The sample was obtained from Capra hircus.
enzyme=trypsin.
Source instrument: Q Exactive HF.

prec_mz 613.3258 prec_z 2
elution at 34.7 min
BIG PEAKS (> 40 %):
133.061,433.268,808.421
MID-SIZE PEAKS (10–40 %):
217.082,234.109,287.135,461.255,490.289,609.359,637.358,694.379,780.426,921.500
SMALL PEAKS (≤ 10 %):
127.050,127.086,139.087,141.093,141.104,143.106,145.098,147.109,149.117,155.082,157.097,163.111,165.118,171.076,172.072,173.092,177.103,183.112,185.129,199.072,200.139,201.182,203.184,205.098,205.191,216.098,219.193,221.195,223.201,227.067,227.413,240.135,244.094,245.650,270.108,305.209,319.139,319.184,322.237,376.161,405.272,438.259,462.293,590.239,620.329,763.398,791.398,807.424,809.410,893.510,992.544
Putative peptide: (itraq8)-QGFGNIATN
Estimated confidence: 99%
Next best: nothing close
Calculated mass: 1224.6406 Da
Mass error: -2.9 ppm
Share of listed intensity explained: 75%
Cleavages seen: 8 of 8
From protein: Fibrinogen beta chain (FGB, A0A452ENA3)
Residues: 304-312
Measured neutral mass: 1224.637 Da
Specificity: one end was not made by the enzyme
Residues the ladder does not order: none
Explained peaks:
- 808.42: b5
- 133.06: y1
- 433.27: b1
- 490.29: b2
- 234.11: y2
- 217.08: y2-17
- 694.38: b4
- 637.36: b3
- 287.14: y3-18
- 609.36: a3
- 780.43: a5
- 921.50: b6
- 173.09: int AT
- 893.51: a6
- 216.10: y2-18
- 305.21: intact tag
- 791.40: b5-17
- 172.07: int GN
- 205.10: int GF
- 177.10: int GF-28
- 405.27: a1
- 155.08: int AT-18
- 319.14: int FGN
- 992.54: b7
- 620.33: b3-17
- 376.16: int GFGN
- 462.29: a2
- 185.13: int IA